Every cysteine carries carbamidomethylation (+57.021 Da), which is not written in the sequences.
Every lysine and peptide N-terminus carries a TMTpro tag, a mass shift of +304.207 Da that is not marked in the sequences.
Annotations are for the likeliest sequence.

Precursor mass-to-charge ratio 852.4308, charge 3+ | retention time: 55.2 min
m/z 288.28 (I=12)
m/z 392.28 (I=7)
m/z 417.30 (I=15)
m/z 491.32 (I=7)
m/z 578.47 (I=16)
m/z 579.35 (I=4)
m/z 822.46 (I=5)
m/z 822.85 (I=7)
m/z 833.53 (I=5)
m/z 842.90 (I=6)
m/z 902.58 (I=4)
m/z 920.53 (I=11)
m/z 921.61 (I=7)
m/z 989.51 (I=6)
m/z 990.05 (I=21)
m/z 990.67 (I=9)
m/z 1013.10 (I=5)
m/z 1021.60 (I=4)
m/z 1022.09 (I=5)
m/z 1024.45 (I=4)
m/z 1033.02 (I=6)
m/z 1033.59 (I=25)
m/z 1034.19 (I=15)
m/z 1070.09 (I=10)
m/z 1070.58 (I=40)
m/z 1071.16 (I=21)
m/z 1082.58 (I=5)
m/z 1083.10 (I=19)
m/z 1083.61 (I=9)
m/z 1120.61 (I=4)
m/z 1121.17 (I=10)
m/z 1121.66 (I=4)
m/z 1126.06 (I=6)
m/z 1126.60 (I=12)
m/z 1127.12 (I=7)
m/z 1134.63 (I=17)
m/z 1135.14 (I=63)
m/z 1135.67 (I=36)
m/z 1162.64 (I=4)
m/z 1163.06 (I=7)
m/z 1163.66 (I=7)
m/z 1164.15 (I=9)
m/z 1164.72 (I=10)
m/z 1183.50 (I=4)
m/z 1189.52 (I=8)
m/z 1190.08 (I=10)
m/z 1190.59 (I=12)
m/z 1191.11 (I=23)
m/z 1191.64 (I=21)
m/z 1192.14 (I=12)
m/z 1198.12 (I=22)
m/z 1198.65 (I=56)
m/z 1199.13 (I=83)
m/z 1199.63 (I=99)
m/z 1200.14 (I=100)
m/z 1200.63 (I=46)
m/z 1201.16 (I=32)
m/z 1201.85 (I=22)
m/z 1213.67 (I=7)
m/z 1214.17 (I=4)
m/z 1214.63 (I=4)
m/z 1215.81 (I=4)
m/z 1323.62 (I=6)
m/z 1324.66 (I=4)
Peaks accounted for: 288.28 y(2), 392.28 b(1), 417.30 y(3), 491.32 b(2), 578.47 b(3), 579.35 b(3) isotope, 833.53 b(6), 902.58 b(7)-H2O, 920.53 b(7), 921.61 b(7) isotope, 1033.02 y(18)++, 1070.09 b(17)++, 1082.58 y(19)++, 1134.63 b(18)++, 1162.64 y(9)-H2O, 1163.66 y(9)-NH3, 1191.11 b(19)++, 1323.62 y(10)-NH3, 1324.66 y(10)-NH3 isotope
Leading candidate: SVSPSASPVVCYQSNRDELR
Match confidence: 90%
Formula: C101[13C]7H176N30[15N]2O37S | Error: -2.5 ppm | Backbone bonds with an ion: 8 of 19 | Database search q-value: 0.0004 | From protein: Follistatin-related protein 1 (FSTL1, Q12841) | Order not fixed by the main ion series: P4-A6, P8-D17

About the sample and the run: The sample was obtained from Homo sapiens. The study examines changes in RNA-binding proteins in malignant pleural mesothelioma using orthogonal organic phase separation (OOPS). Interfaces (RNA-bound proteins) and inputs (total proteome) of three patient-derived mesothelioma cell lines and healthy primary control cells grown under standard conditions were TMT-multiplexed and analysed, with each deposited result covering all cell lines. Sample conditions: material: cultured cells; extract: OOPS interface (RNA-bound proteins); mixed conditions: mesothelioma patient-derived cell lines 7T, 8T, 13T and healthy primary control cells. Digestion: trypsin. Mass spectrometer: Orbitrap Fusion Lumos. Fragmentation method: CID. MS2 resolution: low (0.5 m/z tolerance).